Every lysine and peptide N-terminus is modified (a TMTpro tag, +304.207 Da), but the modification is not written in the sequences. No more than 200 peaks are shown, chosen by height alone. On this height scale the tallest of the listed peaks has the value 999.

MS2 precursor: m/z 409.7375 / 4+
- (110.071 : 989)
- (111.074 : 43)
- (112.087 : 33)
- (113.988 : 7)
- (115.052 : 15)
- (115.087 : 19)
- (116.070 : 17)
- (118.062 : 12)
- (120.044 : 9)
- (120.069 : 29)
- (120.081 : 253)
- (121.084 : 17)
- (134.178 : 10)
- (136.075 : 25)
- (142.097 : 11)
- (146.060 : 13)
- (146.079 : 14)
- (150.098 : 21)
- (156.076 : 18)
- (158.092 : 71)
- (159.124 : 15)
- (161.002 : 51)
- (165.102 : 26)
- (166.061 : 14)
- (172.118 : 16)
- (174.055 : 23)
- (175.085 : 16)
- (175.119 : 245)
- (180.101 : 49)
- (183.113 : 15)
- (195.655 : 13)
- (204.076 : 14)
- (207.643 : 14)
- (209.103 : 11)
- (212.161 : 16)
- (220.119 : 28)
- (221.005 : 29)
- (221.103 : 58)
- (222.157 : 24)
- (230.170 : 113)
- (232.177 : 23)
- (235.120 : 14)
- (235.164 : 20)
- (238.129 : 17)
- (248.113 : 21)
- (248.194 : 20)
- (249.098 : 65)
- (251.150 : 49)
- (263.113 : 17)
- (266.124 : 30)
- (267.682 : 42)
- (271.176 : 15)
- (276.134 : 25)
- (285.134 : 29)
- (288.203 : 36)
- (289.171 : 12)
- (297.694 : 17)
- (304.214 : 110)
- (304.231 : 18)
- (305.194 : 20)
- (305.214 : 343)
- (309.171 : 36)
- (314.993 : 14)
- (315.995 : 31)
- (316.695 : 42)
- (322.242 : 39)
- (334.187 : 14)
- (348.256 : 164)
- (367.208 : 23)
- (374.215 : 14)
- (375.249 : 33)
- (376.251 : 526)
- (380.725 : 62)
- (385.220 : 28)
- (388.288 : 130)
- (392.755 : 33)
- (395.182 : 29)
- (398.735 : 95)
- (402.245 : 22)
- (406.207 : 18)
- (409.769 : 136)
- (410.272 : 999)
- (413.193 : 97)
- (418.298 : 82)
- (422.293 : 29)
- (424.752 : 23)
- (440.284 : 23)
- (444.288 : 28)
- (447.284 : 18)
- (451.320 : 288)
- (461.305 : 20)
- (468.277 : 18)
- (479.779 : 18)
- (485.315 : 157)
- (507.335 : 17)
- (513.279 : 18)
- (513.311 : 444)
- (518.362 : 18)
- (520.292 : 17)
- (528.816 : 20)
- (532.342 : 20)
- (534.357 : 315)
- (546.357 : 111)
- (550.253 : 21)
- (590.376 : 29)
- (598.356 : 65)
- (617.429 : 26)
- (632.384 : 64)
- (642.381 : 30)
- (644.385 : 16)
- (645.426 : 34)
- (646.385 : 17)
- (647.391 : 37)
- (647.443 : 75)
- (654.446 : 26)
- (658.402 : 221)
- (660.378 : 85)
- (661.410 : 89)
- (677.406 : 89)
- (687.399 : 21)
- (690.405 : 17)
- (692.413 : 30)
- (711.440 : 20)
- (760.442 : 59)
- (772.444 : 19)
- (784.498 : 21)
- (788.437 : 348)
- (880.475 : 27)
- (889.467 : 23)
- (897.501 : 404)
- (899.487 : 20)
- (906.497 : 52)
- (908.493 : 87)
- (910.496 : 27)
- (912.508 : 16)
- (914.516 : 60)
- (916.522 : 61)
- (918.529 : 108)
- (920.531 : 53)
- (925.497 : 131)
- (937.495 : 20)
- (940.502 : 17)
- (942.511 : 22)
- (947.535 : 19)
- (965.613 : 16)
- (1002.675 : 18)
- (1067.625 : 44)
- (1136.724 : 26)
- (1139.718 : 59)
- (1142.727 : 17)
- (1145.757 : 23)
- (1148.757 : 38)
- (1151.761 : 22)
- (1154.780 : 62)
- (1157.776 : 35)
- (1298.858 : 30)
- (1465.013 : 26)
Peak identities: [(451.320, "y1 +K"), (598.356, "y2 +M[+15.9949]"), (711.440, "y3 +L"), (424.752, "y4²⁺ +H"), (376.251, "b1 +A"), (513.311, "b2 +H"), (660.378, "b3 +F"), (788.437, "b4 +Q"), (925.497, "b5 +H"), (309.171, "b5³⁺"), (534.357, "y2-CH4SO"), (647.443, "y3-CH4SO"), (784.498, "y4-CH4SO"), (392.755, "y4-CH4SO²⁺"), (348.256, "a1"), (485.315, "a2"), (632.384, "a3"), (760.442, "a4"), (897.501, "a5"), (238.129, "int(QH-CO)"), (251.150, "int(HL)"), (266.124, "int(QH)"), (276.134, "int(FQ)"), (285.134, "int(HF)"), (413.193, "int(HFQ)"), (550.253, "int(HFQH)"), (110.071, "imm H"), (120.081, "imm F"), (305.214, "whole tag"), (111.074, "imm H M+1"), (121.084, "imm F M+1")]
Best match: AHFQHLM[+15.9949]K (prob. 0.99)
Chemical formula: C62[13C]14H120N16[15N]4O17S
Precursor mass error: -0.2 ppm
Share of listed intensity explained: 49%
Bond coverage: 7 of 7
Species: Mus musculus
Precursor neutral mass: 1634.921 Da

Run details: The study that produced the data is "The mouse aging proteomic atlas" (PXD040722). The sample under study is from Mus musculus. Sample details: strain: C57BL/6J; genotype: wild type; mixed in run: ages 6, 15, 24 and 30 months. The proteins underwent trypsin digestion. MS/MS acquired on Orbitrap Fusion Lumos.